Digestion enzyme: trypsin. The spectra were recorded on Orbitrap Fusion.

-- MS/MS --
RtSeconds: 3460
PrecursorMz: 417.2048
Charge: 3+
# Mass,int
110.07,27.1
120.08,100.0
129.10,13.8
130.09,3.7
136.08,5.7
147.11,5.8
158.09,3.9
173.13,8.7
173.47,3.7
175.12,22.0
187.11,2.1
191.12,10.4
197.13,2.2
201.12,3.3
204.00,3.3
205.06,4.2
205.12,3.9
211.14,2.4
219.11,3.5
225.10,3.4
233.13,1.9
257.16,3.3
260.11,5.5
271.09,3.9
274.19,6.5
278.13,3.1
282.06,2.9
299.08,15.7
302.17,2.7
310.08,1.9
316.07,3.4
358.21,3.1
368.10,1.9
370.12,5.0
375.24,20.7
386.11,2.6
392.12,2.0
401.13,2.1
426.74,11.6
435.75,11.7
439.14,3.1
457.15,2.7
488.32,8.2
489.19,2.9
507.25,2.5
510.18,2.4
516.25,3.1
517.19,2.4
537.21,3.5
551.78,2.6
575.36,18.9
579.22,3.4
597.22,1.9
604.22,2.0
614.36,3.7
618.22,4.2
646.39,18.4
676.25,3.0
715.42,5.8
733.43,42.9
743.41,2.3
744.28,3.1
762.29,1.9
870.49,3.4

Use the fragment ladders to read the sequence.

Since the precursor at m/z 417.2048 has charge 3+, its neutral mass is 1248.593 Da.

In the y series, reading runs from the C-terminus and begins at water plus a proton (19.018):
y1 175.12: +156.10 = R
y2 274.19: +99.07 = V
y3 375.24: +101.05 = T
y4 488.32: +113.08 = L/I
y5 575.36: +87.04 = S
y6 646.39: +71.03 = A
y7 733.43: +87.04 = S
y8 870.49: +137.06 = H
The whole peptide (MH+) lies 379.11 above the last y ion, matching unidentified residues

b series from the N-terminal end, starting value H+ (1.007):
b2 219.11: +218.10 = possibly A + F (order not shown)
b4 517.19: +298.08 = possibly C(+58.01) + H (order not shown)
b5 604.22: +87.03 = S
b7 762.29: +158.07 = possibly A + S, or G + T (order not shown)

b 219.11 plus y 870.49 differs from the neutral mass plus two protons by 161.01 = C(+58.01)

From these steps alone: <218.10>C[+58.0055]HSASLTVR. L = Leu or Ile.

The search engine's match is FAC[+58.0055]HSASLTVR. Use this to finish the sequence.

Gap 218.10 -> FA (218.106)
The whole peptide comes to 1248.592 Da, against 1248.593 measured.

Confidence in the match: 99%
Fragment assignments:
110.07 → immonium H
120.08 → immonium F
158.09 → y1-NH3
173.13 → SL-CO internal
175.12 → y1
191.12 → a2
201.12 → SL internal
219.11 → b2
225.10 → HS internal
257.16 → y2-NH3
271.09 → C[+58.0055]H-CO internal
274.19 → y2
299.08 → C[+58.0055]H internal
302.17 → SLT internal
358.21 → y3-NH3
370.12 → AC[+58.0055]H internal
375.24 → y3
386.11 → C[+58.0055]HS internal
426.74 → y8-H2O 2+
435.75 → y8 2+
457.15 → AC[+58.0055]HS internal
488.32 → y4
489.19 → a4
507.25 → y9-H2O 2+
516.25 → y9 2+
517.19 → b4
551.78 → y10 2+
575.36 → y5
604.22 → b5
646.39 → y6
715.42 → y7-H2O
733.43 → y7
744.28 → b7-H2O
762.29 → b7
870.49 → y8